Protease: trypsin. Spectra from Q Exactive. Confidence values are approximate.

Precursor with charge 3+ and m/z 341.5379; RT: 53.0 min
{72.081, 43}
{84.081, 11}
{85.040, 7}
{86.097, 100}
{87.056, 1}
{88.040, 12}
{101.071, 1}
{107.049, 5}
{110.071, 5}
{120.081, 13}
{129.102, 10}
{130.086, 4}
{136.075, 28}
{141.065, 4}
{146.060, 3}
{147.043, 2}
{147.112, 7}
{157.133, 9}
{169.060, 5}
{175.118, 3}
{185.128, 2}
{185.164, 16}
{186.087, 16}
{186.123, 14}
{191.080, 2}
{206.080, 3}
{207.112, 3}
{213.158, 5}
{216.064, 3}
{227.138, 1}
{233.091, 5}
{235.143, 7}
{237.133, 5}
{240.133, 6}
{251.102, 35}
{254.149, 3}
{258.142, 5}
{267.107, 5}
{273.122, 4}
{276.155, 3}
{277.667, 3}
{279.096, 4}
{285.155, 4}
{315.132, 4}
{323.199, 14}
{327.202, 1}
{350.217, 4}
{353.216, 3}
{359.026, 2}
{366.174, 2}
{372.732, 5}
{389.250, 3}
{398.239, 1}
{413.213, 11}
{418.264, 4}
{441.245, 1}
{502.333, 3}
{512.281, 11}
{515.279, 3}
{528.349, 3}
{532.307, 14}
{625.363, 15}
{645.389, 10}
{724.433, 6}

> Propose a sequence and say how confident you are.
IANVLVHEK
Posterior probability: 99%

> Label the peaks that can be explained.
86.097 = imm L/I, 72.081 = imm V, 186.087 = int(AN), 185.164 = int(VL-CO), 625.363 = y5, 512.281 = y4, 84.081 = imm K-NH3, 413.213 = y3, 129.102 = y1-H2O, 157.133 = a2, 147.112 = y1, 724.433 = y6, 258.142 = y2-H2O, 110.071 = imm H, 237.133 = int(VH), 213.158 = int(VL), 267.107 = int(HE), 285.155 = int(ANV), 350.217 = int(LVH), 130.086 = y1-NH3, 276.155 = y2, 207.112 = y3^2, 366.174 = int(VHE), 185.128 = b2, 327.202 = int(NVL), 398.239 = b4, 87.056 = imm N

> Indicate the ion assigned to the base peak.
The annotation at m/z 86.097 is imm L/I, which stands for the immonium ion of leucine or isoleucine.

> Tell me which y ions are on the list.
y1, y2, y3, y4, y5 and y6.

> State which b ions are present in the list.
b2 and b4.